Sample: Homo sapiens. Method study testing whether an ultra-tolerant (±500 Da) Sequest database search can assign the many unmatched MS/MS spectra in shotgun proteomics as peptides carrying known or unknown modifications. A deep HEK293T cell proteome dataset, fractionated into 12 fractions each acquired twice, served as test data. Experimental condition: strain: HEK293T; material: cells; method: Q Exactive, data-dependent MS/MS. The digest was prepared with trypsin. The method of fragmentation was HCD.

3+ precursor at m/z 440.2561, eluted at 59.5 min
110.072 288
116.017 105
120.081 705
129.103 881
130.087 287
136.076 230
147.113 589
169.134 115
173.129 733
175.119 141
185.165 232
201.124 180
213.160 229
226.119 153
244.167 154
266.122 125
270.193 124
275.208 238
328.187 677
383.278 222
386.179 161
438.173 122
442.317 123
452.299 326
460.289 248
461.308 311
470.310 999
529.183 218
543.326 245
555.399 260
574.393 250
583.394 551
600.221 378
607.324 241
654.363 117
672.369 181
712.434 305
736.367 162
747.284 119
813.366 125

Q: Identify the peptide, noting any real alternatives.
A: RLLSLEM[Oxidation]ANKK
P(correct): 99%
Competing matches: none

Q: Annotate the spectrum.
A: 147.113: y1 | 275.208: y2 | 460.289: y4 | 607.324: y5 | 736.367: y6 | 270.193: b2 | 383.278: b3 | 470.310: b4 | 583.394: b5 | 712.434: b6 | 129.103: y1-18 | 130.087: y1-17 | 543.326: y5-64 | 672.369: y6-64 | 452.299: b4-18 | 442.317: a4 | 555.399: a5

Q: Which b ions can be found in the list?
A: b2, b3, b4, b5 and b6.